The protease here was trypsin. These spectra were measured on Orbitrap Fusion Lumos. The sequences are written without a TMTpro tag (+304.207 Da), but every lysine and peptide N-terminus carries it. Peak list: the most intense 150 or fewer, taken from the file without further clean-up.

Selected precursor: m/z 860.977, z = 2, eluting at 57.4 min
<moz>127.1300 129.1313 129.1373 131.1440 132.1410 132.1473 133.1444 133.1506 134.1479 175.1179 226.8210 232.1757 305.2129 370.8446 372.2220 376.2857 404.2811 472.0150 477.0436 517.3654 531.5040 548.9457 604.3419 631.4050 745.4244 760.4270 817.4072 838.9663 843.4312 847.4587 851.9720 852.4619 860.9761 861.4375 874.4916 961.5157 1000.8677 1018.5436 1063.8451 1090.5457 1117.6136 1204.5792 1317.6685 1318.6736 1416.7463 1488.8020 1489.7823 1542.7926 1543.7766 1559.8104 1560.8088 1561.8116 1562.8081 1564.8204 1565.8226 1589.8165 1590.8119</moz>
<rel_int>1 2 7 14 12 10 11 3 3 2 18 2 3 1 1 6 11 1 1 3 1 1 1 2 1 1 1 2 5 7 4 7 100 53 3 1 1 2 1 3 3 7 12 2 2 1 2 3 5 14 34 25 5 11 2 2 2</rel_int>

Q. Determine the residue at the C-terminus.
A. Arginine, written R.

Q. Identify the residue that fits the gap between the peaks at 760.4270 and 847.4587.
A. The match is serine (S): gap 87.0317, residue mass 87.0320.

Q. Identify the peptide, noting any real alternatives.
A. {"VLNNESGVSQLTR": "99%"}

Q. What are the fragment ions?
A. 860.9761 precursor++, 131.1440 reporter ion, 132.1410 reporter ion, 1317.6685 y12, 404.2811 b1, 133.1444 reporter ion, 132.1473 reporter ion, 847.4587 y8, 129.1373 reporter ion, 852.4619 precursor-NH3++, 1204.5792 y11, 376.2857 a1, 851.9720 precursor-H2O++, 305.2129 tag ion, 134.1479 reporter ion, 874.4916 b5, 517.3654 b2, 1090.5457 y10, 133.1506 reporter ion, 1117.6136 b8, 1318.6736 y12 isotope, 1018.5436 b7, 175.1179 y1, 129.1313 reporter ion, 631.4050 b3, 760.4270 y7, 127.1300 reporter ion, 961.5157 b6, 372.2220 y3-NH3, 604.3419 y5

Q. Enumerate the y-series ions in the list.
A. y1, y5, y7, y8, y10, y11 and y12.

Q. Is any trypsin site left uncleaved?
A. Zero.

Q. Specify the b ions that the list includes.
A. b1, b2, b3, b5, b6, b7 and b8.

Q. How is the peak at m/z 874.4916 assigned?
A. m/z 874.4916 is identified as b5, representing the first 5 residues (VLNNE), charge 1+.